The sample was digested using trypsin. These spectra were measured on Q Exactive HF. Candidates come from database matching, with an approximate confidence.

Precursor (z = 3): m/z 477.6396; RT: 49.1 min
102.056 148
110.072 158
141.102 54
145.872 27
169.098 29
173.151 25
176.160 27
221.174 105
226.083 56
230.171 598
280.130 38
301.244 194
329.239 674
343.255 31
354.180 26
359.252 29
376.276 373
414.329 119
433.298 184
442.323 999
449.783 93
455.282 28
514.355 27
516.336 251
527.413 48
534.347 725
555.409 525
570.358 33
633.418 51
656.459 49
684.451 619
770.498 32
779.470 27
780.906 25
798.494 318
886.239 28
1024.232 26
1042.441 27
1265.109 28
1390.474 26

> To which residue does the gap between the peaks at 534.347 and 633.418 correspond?
gap=99.071; residue=valine (V); residue mass=99.068

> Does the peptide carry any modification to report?
Yes, the peptide is modified: a TMT 6/10/11-plex tag on the N-terminus and a TMT 6/10/11-plex tag on K9.

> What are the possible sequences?
[TMT6plex]-VIIENVGTK[TMT6plex] [0.99]

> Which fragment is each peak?
376.276 y1 +K[TMT6plex] | 534.347 y3 +GT | 633.418 y4 +V | 329.239 b1 +[TMT6plex]-V | 442.323 b2 +I | 555.409 b3 +I | 684.451 b4 +E | 798.494 b5 +N | 359.252 y1-17 | 516.336 y3-18 | 301.244 a1 | 414.329 a2 | 527.413 a3 | 656.459 a4 | 770.498 a5 | 102.056 E immonium | 230.171 intact tag

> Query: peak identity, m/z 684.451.
m/z 684.451 is identified as b4, representing the first 4 residues (VIIE), charge 1+.

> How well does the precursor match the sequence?
Theory gives m/z 477.6376; the error is then +4.2 ppm.

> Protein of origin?
Titin (Ttn, A2ASS6), residues 16939 to 16947.

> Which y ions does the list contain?
y1, y3 and y4.